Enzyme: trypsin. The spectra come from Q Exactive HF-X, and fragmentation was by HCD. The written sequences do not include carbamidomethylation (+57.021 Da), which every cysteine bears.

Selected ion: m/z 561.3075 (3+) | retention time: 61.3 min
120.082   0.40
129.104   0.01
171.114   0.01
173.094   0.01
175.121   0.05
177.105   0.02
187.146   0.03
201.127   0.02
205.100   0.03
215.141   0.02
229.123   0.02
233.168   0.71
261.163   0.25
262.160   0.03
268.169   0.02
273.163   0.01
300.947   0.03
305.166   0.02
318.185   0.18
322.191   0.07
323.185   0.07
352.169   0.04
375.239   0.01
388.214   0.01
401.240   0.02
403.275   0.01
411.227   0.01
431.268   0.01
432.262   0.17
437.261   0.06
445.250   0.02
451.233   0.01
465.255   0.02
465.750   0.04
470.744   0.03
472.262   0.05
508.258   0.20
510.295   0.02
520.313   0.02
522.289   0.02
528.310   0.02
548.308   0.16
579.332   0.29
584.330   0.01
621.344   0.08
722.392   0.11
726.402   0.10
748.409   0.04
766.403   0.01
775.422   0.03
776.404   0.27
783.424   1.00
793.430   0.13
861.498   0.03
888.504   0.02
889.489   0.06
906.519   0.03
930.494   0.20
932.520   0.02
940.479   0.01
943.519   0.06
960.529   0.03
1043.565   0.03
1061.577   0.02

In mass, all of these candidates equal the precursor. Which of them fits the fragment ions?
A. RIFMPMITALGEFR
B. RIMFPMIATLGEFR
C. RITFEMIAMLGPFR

B (RIMFPMIATLGEFR).

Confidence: very strong, 99%
Fragment assignments: 120.082 is Imm-F, 175.121 is y1, 305.166 is y2-NH3, 322.191 is y2, 323.185 is b5^2+, 388.214 is y7-H2O^2+, 401.240 is b3, 445.250 is b7^2+, 451.233 is y3, 508.258 is y4, 520.313 is a4, 522.289 is b9-H2O^2+, 548.308 is b4, 621.344 is y5, 722.392 is y6, 748.409 is a6, 775.422 is y7-H2O, 776.404 is b6, 793.430 is y7, 861.498 is a7, 888.504 is y8-H2O, 889.489 is b7, 906.519 is y8, 960.529 is b8, 1043.565 is b9-H2O, 1061.577 is b9